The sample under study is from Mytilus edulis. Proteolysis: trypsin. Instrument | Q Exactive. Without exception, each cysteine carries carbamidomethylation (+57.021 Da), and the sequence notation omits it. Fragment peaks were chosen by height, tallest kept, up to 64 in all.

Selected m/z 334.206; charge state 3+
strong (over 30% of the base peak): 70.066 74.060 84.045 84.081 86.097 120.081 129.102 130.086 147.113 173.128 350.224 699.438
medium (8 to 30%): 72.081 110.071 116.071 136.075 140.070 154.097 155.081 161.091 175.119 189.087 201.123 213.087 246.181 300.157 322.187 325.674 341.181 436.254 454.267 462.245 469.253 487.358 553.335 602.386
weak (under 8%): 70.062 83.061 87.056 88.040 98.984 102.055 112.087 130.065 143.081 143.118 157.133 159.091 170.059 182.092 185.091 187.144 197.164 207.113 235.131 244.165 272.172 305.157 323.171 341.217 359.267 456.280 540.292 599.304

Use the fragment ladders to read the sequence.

Precursor m/z = 334.206, charge = 3+, neutral mass = 999.596 Da.

y ladder, starting at 19.018 for water plus a proton, read from the C-terminus:
y1 147.113: +128.095 = K
y2 246.181: +99.068 = V
y3 359.267: +113.086 = L/I
y4 487.358: +128.091 = K
y5 602.386: +115.028 = D
y6 699.438: +97.052 = P
The whole peptide (MH+) lies 301.17 above the last y ion, matching a gap that this step does not resolve

Putting the steps together: [gap 301.17]PDKLVK. This is not a full sequence. Mass does not tell L from I, so L stands for either.

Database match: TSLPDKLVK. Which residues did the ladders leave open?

301.17: TSL, 301.164 by calculation
Whole peptide: calculated 999.596 Da, measured 999.596.

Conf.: 99%
What each peak is:
mz,ion
86.097,imm L/I
74.060,y1^2
70.066,imm P
129.102,y1-18
84.081,imm K-17
350.224,y6^2
699.438,y6
147.113,y1
130.086,y1-17
454.267,int. LPDK
72.081,imm V
341.181,int. PDK
553.335,int. PDKLV
161.091,a2
602.386,y5
246.181,y2
487.358,y4
189.087,b2
341.217,y6-18^2
359.267,y3
456.280,int. DKLV
88.040,imm D